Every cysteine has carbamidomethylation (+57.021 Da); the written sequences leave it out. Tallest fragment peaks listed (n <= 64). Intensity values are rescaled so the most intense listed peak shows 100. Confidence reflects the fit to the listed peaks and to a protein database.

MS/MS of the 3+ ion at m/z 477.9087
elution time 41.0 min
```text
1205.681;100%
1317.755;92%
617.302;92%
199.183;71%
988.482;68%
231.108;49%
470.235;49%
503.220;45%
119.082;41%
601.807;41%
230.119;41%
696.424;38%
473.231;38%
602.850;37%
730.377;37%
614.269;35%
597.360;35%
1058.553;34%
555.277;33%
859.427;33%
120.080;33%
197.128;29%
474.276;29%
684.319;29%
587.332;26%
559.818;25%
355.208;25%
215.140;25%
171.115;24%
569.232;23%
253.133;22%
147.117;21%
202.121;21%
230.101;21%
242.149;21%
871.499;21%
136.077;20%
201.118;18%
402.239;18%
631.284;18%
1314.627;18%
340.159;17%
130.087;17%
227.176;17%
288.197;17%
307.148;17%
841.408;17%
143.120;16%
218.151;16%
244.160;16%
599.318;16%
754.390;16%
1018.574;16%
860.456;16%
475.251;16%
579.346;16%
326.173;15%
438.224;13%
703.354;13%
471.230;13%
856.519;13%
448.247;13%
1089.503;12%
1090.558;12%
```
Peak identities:
y5 617.30
y8 988.48
y4 470.24
y10 2+ 601.81
y6 730.38
b5-H2O 555.28
y7 859.43
imm F 120.08
b6-H2O 684.32
y3 355.21
a2 202.12
y1-NH3 130.09
y7-H2O 841.41
y2 218.15
b3-NH3 326.17
y9 1089.50
First choice: TQLTEEIFDHAK, firm
Mods: none
Calculated mass: 1430.7042 Da
Precursor error: +0.1 ppm
Intensity explained: 29%
Measured neutral mass: 1430.704 Da
Order taken from the database: T1-Q2, A11-K12

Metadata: The protease used was trypsin. The mass spectrometer used for acquisition was Orbitrap Fusion.